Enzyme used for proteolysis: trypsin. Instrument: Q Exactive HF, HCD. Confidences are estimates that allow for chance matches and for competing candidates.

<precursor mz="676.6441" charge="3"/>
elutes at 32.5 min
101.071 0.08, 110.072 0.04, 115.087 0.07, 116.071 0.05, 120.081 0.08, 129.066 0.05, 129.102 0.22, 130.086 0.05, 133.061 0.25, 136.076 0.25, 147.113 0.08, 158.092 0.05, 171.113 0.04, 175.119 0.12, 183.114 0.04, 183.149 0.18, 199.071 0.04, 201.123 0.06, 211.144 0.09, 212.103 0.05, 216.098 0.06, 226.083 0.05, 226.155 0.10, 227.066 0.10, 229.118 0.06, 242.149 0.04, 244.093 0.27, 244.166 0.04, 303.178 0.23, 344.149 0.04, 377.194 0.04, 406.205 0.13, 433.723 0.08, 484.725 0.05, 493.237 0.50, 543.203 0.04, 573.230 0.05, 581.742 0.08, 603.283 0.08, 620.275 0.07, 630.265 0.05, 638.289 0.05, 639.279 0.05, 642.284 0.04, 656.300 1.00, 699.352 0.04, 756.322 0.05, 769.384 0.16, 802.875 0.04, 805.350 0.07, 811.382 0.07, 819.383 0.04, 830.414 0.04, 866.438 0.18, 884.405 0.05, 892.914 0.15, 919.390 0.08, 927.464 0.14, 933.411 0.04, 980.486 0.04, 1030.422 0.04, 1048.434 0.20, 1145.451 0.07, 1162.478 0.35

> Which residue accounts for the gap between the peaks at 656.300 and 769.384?
Gap of 113.084 observed, consistent with residue mass 113.084 for leucine or isoleucine (L/I).

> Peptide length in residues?
18 residues in total.

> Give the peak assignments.
ion	m/z
y1+ +R	175.12
y4+ +SSG	406.21
y5+ +S	493.24
y6+ +Y	656.30
y7+ +L	769.38
y8+ +P	866.44
y8++	433.72
y9+ +N	980.49
y15++	811.38
y16++ +Y	892.91
b2+ +DQ	244.09
b5+ +YGR	620.28
b8+ +PSE	933.41
b9+ +D	1048.43
b10+ +N	1162.48
b10++	581.74
b11++ +P	630.27
y1-NH3+	158.09
y6-H2O+	638.29
y6-NH3+	639.28
y15-NH3++	802.88
y16-NH3++	884.41
b2-H2O+	226.08
b2-NH3+	227.07
b9-H2O+	1030.42
b10-NH3+	1145.45
b10-NH3++	573.23
a2+	216.10
int(PL-CO)	183.15
int(PL)	211.14
int(NP)	212.10
int(YGR)	377.19
int(PSEDN)	543.20
Q immonium	101.07
Y immonium	136.08

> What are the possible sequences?
1. DQYGRPSEDNPLYSSSGR | 99%

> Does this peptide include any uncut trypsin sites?
Missed sites: 0.